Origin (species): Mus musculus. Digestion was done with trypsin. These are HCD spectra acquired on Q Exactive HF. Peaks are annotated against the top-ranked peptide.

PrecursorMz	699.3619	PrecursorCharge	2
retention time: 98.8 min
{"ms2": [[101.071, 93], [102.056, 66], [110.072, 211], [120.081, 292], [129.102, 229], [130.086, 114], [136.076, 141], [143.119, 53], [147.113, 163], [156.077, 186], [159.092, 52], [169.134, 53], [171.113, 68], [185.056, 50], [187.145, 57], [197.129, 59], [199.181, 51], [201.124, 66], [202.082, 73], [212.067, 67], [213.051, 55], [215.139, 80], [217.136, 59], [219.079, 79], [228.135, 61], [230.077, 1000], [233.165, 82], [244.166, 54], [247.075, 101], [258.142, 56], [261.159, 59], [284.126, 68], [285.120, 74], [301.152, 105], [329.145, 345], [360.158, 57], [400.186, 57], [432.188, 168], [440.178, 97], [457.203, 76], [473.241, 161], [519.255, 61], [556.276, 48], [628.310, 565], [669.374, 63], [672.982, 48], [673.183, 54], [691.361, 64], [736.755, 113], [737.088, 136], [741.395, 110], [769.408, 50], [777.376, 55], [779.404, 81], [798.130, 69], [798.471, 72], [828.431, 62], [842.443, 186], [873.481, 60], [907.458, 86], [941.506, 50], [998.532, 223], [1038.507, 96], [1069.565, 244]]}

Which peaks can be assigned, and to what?
156.077 -> y1; 285.120 -> y2; 432.188 -> y3; 628.310 -> y5; 741.395 -> y6; 842.443 -> y7; 941.506 -> y8; 998.532 -> y9; 1069.565 -> y10; 230.077 -> b2; 329.145 -> b3; 400.186 -> b4; 457.203 -> b5; 556.276 -> b6; 212.067 -> b2-H2O; 213.051 -> b2-NH3; 440.178 -> b5-NH3; 202.082 -> a2; 301.152 -> a3; 143.119 -> internal VA-CO; 169.134 -> internal PV-CO; 171.113 -> internal VA; 187.145 -> internal TL-CO; 197.129 -> internal PV; 201.124 -> internal VT; 215.139 -> internal TL; 228.135 -> internal VAG; 473.241 -> internal PVFE; 102.056 -> Imm-E; 110.072 -> Imm-H; 120.081 -> Imm-F

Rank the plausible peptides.
DNVAGVTLPVFEH
Assignment confidence: 0.99
Competing matches: n/a

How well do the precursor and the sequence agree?
The calculated m/z is 699.3566, so the error is +7.6 ppm.